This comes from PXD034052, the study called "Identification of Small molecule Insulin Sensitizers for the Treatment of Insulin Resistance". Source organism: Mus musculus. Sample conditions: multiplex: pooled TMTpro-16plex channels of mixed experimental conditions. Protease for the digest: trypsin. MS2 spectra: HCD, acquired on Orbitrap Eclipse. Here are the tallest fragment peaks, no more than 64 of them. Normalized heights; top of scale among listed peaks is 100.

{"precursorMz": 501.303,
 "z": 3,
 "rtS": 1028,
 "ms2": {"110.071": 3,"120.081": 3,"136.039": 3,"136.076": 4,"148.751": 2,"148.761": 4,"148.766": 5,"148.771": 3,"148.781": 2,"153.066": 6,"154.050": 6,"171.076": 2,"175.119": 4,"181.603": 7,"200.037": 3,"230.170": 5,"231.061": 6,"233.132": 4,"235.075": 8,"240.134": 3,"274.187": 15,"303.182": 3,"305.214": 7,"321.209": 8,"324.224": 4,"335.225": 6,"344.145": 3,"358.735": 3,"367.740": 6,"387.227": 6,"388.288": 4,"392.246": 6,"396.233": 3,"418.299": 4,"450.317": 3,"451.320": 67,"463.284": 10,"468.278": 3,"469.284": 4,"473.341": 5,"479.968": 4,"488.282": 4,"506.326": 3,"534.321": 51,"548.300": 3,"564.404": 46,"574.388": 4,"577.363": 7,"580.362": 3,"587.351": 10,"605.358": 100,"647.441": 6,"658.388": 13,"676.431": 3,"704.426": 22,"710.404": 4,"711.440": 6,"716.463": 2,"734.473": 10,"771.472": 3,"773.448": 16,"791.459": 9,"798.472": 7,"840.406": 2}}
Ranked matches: {"[+304.2071]-SAAAVSM[+15.9949]LK[+304.2071]": "99%"}
Mods: a TMTpro tag on the N-terminus, oxidation on M7 and a TMTpro tag on K9; Share of listed intensity explained: 68%; Backbone bonds with an ion: 8 of 8; From protein: Proteasome subunit alpha type-4 (Psma4, Q9R1P0); Position in protein: 168-176; Termini: one end was not made by the enzyme; Residues whose order the peaks leave open: none
Peak identities: 451.320: y(1), 564.404: y(2), 711.440: y(3), 798.472: y(4), 392.246: b(1), 463.284: b(2), 534.321: b(3), 605.358: b(4), 704.426: b(5), 791.459: b(6), 647.441: y(3)-CH4SO, 734.473: y(4)-CH4SO, 587.351: b(4)-H2O, 773.448: b(6)-H2O, 506.326: a(3), 577.363: a(4), 676.431: a(5), 479.968: p-CH4SO+++, 235.075: int. SM[+15.9949], 305.214: cleaved tag